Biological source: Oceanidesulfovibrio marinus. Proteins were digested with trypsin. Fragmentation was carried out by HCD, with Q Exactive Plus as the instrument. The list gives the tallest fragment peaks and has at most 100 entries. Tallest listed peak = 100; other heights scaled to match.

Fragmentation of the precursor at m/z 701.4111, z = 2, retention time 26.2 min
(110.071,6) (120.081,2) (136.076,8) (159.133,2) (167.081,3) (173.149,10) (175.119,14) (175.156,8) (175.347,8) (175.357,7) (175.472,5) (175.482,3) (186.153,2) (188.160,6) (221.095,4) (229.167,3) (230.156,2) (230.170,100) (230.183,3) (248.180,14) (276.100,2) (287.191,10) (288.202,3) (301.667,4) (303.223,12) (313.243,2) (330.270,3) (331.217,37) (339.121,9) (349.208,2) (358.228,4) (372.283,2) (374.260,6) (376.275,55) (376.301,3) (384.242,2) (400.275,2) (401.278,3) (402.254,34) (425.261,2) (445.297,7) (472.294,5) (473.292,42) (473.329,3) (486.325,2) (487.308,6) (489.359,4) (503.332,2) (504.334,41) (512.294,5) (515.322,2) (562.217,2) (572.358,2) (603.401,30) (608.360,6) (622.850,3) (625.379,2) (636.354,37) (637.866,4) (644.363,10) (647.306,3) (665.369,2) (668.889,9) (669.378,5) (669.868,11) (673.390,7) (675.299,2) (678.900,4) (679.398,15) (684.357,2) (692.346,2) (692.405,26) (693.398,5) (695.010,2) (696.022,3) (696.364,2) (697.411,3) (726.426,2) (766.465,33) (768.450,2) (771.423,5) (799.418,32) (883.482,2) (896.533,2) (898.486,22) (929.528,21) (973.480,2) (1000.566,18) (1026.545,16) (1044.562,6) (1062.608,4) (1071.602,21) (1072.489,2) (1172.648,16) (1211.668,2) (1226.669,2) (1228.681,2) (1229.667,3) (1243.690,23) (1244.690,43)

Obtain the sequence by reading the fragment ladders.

A precursor at m/z 701.4111 with charge 2+ means a neutral mass of 1400.808 Da.

The y ladder begins at 19.018 (water plus a proton) and is read from the C-terminus:
y1 376.275: +357.257 = K(+229.16)
y2 504.334: +128.059 = Q
y3 603.401: +99.067 = V
y4 766.465: +163.064 = Y
y5 929.528: +163.063 = Y
y6 1000.566: +71.038 = A
y7 1071.602: +71.036 = A
End of the y ladder to MH+: 330.21 = T with the terminal +229.16

b-ion ladder, read starting at the N-terminus, from a single proton (1.007):
b1 331.217: +330.210 = T with the terminal +229.16
b2 402.254: +71.037 = A
b3 473.292: +71.038 = A
b4 636.354: +163.062 = Y
b5 799.418: +163.064 = Y
b6 898.486: +99.068 = V
b7 1026.545: +128.059 = Q
Whole peptide (MH+, less water) minus the last b ion: 357.26 = K(+229.16)

Match: [TMT6plex]-TAAYYVQK[TMT6plex], calculated mass 1400.807 Da.

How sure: 0.99
Explained peaks:
ion	m/z
Y immonium	136.076
tag ion	230.170
a1	303.223
b1	331.217
a2	374.260
y1	376.275
b2-18	384.242
b2	402.254
a3	445.297
b3	473.292
y2-18	486.325
y2-17	487.308
y2	504.334
y3	603.401
a4	608.360
b4	636.354
parent-18(2+)	692.405
y4	766.465
a5	771.423
b5	799.418
b6	898.486
y5	929.528
y6	1000.566
b7	1026.545
y7	1071.602